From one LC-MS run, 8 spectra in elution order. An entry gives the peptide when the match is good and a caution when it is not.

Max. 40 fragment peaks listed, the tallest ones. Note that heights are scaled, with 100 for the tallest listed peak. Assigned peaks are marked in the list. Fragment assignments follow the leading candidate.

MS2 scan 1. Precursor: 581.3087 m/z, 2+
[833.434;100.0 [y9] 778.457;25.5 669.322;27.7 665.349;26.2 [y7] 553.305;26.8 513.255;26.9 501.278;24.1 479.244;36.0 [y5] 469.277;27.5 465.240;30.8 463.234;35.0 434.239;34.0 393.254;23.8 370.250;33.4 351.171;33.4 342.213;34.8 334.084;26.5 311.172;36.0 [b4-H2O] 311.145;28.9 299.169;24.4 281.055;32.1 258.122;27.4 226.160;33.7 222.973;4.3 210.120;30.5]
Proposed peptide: AGSLPASVSTSGK
Confidence: 90%
Runners-up: none close

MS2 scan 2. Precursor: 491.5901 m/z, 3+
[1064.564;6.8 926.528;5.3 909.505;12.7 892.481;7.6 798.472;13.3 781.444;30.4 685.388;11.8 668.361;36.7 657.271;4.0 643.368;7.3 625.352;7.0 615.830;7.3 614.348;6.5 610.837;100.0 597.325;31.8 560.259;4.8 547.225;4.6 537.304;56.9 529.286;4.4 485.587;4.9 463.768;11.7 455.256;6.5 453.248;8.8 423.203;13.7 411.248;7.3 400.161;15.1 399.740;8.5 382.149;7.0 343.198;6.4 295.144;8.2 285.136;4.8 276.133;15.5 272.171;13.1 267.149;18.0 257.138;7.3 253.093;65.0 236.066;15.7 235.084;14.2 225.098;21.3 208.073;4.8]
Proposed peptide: not identified

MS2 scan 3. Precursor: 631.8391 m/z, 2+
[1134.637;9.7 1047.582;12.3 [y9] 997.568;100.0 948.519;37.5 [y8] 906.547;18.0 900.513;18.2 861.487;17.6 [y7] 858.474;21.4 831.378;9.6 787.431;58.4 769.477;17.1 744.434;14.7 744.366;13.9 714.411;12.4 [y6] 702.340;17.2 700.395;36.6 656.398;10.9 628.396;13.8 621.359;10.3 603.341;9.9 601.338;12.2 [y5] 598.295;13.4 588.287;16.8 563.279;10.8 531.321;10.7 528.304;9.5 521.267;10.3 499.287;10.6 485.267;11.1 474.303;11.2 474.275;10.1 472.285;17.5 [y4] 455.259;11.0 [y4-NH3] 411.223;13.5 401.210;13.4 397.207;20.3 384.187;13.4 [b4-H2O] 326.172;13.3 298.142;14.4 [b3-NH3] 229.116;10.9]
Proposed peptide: NTVSFLEPSIR
Confidence: 98%
Runners-up: none close

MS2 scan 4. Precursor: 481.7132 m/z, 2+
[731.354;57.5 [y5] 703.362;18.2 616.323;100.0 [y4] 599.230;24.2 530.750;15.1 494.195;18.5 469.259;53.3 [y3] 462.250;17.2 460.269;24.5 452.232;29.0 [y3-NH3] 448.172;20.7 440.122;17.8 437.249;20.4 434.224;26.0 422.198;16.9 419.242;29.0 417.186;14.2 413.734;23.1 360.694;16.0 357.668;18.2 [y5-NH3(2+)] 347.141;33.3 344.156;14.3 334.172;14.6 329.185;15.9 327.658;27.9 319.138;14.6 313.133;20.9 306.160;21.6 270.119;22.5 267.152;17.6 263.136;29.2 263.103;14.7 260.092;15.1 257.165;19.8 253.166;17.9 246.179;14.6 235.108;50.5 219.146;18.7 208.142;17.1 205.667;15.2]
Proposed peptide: AC(cam)DFFFR
Confidence: 60%
Runners-up: none close

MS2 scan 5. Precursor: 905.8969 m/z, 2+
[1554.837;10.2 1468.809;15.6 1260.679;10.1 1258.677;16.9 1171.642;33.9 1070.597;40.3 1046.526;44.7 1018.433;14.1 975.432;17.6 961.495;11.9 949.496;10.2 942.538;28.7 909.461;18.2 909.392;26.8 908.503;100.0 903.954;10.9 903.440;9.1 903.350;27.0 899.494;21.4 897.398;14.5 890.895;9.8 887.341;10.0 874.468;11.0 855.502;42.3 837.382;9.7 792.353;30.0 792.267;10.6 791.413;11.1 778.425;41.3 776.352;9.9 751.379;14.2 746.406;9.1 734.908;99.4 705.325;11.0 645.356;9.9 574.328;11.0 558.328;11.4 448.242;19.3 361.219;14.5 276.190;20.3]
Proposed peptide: no confident match

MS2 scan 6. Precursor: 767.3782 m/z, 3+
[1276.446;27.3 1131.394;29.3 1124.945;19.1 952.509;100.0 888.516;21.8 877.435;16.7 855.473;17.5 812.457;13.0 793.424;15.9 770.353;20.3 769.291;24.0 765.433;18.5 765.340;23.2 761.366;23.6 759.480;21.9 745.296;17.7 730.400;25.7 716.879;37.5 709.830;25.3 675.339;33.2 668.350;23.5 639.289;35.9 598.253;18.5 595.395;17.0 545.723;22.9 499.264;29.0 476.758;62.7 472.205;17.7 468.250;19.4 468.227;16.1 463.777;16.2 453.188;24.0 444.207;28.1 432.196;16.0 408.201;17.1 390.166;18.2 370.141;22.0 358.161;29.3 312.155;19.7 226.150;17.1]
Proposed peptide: none found

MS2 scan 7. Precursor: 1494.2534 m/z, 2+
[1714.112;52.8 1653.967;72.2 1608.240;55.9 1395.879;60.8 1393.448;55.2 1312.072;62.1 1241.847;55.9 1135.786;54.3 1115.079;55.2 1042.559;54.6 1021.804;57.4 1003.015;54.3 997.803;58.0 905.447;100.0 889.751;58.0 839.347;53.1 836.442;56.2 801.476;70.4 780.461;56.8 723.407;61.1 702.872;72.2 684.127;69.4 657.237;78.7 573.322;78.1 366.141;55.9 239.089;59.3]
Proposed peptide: no reliable match

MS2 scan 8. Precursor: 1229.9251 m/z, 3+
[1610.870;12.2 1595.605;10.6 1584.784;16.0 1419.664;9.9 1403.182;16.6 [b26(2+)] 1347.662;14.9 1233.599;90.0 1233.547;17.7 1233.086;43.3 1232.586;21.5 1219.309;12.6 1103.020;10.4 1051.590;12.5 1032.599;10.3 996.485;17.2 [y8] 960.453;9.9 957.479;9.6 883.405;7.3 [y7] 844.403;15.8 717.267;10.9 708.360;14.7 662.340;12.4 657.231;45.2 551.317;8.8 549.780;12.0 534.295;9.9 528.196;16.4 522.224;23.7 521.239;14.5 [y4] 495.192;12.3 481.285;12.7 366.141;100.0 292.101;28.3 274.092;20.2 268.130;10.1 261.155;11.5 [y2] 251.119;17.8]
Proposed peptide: DKLPDIGSEYEGDADTVIDAVEFVLLNFTEMNK
Confidence: 60%
Runners-up: none close

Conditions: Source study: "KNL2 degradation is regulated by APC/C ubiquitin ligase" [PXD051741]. This one is from Arabidopsis thaliana. Recorded for this sample: extract: IgG bead affinity purification, in-gel tryptic digest. Digested with trypsin. Measured on maXis.